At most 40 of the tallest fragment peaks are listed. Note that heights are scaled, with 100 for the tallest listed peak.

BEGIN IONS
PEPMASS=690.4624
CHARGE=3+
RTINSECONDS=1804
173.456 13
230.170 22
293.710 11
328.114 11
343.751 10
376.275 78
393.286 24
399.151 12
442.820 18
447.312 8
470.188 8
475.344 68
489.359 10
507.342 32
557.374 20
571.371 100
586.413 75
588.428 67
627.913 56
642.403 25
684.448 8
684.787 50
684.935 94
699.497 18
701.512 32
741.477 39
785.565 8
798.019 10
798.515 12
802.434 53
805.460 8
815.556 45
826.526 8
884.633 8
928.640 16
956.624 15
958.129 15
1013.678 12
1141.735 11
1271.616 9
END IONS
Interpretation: (tmt)-K(tmt)VVVEQLNLLVK(tmt)
Estimated confidence: 0.99
Runners-up: -
Formula: C88[13C]12H176N19[15N]3O23
Monoisotopic mass: 2068.3592 Da
Precursor mass error: +3.0 ppm
Matched intensity: 71%
Bond coverage: 10 of 11
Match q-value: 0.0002
Neutral mass: 2068.365 Da
Fragment annotation: 376.275 -> y1, 475.344 -> y2, 588.428 -> y3, 701.512 -> y4, 815.556 -> y5, 928.640 -> y6, 343.751 -> b2++, 785.565 -> b3, 393.286 -> b3++, 884.633 -> b4, 442.820 -> b4++, 1013.678 -> b5, 507.342 -> b5++, 1141.735 -> b6, 571.371 -> b6++, 627.913 -> b7++, 684.935 -> b8++, 741.477 -> b9++, 798.019 -> b10++, 684.787 -> prec-NH3+++, 230.170 -> tag ion, 798.515 -> b10++ iso1
Probable second peptide in the scan: (tmt)-ELGIC(cam)PDDAAVIPIK(tmt) (3+), giving 489.359 -> y2, 586.413 -> y3, 642.403 -> b4, 699.497 -> y4, 802.434 -> b5, 1271.616 -> b10

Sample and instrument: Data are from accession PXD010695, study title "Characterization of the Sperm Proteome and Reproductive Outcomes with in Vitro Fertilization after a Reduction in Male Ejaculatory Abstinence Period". Species of origin: Homo sapiens. Sample details: material: sperm from semen; clinical group: normal. Digestion of the proteins employed trypsin. How were the spectra acquired? On Orbitrap Fusion, using HCD.